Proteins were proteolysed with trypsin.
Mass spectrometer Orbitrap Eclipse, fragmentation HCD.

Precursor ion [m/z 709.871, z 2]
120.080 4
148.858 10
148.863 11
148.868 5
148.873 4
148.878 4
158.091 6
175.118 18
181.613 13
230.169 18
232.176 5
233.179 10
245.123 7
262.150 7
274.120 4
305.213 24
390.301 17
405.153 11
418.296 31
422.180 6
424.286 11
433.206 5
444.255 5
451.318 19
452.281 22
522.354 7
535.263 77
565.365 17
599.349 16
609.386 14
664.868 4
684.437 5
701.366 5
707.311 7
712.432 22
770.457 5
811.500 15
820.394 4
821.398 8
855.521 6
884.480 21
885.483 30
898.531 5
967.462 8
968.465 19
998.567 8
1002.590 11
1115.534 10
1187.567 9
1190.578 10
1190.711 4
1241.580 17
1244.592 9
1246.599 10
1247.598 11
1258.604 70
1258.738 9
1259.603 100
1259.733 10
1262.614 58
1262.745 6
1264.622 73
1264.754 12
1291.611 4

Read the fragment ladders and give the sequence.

The neutral mass of the precursor (m/z 709.871, 2+) is 1417.727 Da.

y series read C-terminus first; origin at water plus a proton (19.018):
y1 175.118: +156.100 = R
y2 262.150: +87.032 = S
y3 422.180: +160.030 = C(+57.02)
y4 535.263: +113.083 = L/I
y6 707.311: +172.048 = possibly D + G
y7 820.394: +113.083 = L/I
y8 967.462: +147.068 = F
Last y ion to MH+: 451.27 = F with the terminal +304.21

Here is the b series, read from the N-terminus and starting from a proton (1.007):
b1 452.281: +451.274 = F with the terminal +304.21
b2 599.349: +147.068 = F
b3 712.432: +113.083 = L/I
b5 884.480: +172.048 = possibly D + G

That gives [TMTpro]-FFL(172.048 Da)LC[Carbamidomethyl]SR; these steps do not settle the rest. Leu and Ile weigh the same, so both are written L.

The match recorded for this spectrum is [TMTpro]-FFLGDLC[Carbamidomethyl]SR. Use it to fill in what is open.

172.048 = GD (calculated 172.048)
Peptide mass: 1417.735 Da (calculated).

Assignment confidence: near certain
Fragment assignments: 535.263 = y4, 305.213 = cleaved tag, 452.281 = b1, 712.432 = b3, 884.480 = b5, 175.118 = y1, 599.349 = b2, 424.286 = a1, 405.153 = y3-NH3, 967.462 = y8, 707.311 = y6, 245.123 = y2-NH3, 262.150 = y2, 158.091 = y1-NH3, 422.180 = y3, 433.206 = int(FLGD), 684.437 = a3, 120.080 = immonium F, 820.394 = y7